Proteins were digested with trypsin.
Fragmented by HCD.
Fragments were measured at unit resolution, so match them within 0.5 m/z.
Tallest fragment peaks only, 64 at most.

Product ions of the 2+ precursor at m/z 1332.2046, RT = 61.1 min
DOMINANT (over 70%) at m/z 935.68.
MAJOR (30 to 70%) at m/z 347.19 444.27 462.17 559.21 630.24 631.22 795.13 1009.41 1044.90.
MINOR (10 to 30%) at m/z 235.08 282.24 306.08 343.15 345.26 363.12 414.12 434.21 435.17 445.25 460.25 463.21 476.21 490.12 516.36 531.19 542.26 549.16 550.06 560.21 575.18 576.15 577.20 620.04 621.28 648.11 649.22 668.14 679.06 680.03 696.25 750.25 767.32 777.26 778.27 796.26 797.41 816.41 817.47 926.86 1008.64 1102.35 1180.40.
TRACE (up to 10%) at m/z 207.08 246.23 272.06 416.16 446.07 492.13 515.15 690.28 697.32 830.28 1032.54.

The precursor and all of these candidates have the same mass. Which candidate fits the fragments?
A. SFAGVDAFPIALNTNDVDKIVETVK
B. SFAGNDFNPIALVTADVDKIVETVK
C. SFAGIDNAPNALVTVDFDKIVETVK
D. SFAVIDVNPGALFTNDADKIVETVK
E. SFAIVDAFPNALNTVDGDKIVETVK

Choice A (SFAGVDAFPIALNTNDVDKIVETVK). The b and y ions that match come to 15 for A, 9 for B, 10 for C, 9 for D and 8 for E.

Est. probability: 99%
Peaks accounted for:
246.23	y2
347.19	y3
476.21	y4
575.18	y5
816.41	y7
1008.64	y18 2+
235.08	b2
306.08	b3
363.12	b4
462.17	b5
577.20	b6
648.11	b7
1044.90	b20 2+
444.27	b5-H2O
559.21	b6-H2O
630.24	b7-H2O
777.26	b8-H2O
207.08	a2
434.21	a5
549.16	a6
767.32	a8
445.25	b5-H2O iso1
463.21	b5 iso1
560.21	b6-H2O iso1
778.27	b8-H2O iso1